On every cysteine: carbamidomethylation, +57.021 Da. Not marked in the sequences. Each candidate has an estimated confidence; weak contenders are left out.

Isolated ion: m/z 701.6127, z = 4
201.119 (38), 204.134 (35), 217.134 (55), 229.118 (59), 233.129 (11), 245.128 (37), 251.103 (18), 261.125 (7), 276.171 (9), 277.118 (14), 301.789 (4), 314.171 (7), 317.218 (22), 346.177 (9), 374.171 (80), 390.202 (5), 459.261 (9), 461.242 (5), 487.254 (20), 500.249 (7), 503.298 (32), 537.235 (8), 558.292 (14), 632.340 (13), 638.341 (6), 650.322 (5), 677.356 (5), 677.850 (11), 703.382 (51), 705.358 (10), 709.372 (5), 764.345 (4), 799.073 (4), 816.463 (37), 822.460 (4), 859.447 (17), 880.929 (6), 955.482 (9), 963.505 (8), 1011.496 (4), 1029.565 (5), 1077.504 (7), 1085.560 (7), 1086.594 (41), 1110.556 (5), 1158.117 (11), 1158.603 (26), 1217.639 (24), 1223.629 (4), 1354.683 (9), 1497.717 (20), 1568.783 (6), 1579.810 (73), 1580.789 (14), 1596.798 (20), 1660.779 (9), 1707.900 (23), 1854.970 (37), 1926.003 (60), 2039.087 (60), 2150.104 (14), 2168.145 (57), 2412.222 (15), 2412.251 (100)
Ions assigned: {"y_2": 204.134, "y_3": 317.218, "y_4": 503.298, "y_5": 632.340, "y_6": 703.382, "y_7": 816.463, "y_9": 1029.565, "y_10": 1086.594, "y_11": 1217.639, "y_12": 1354.683, "y_12 2+": 677.850, "y_14": 1579.810, "y_15": 1707.900, "y_16": 1854.970, "y_17": 1926.003, "y_17 2+": 963.505, "y_18": 2039.087, "y_19": 2168.145, "y_21": 2412.251, "b_2": 229.118, "y_19-H2O": 2150.104, "b_3-H2O": 374.171, "b_13-H2O": 1568.783, "int. PF-CO": 217.134, "int. YP-CO": 233.129, "int. PF": 245.128, "int. YP": 261.125, "int. FK": 276.171, "int. FE": 277.118, "int. EIA": 314.171, "int. FEI": 390.202, "int. FEIA": 461.242, "int. PFEI": 487.254, "int. LAEW": 500.249, "int. YPFE": 537.235, "int. PFEIA": 558.292, "int. PFEIAF": 705.358}
Suggested sequence: LDYPFEIAFKPQHMGNVLAEWLGK
How sure: almost certain
Also possible: none
Chemical formula: C133H195N31O34S | Monoisotopic mass: 2802.4203 Da | Error: +0.5 ppm | Cleavages seen: 18 of 23 | Residues whose order the peaks leave open: L1-D2, P4-F5, P11-Q12, N16-V17, G23-K24

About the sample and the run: The material is from Sordaria macrospora. enzyme=trypsin.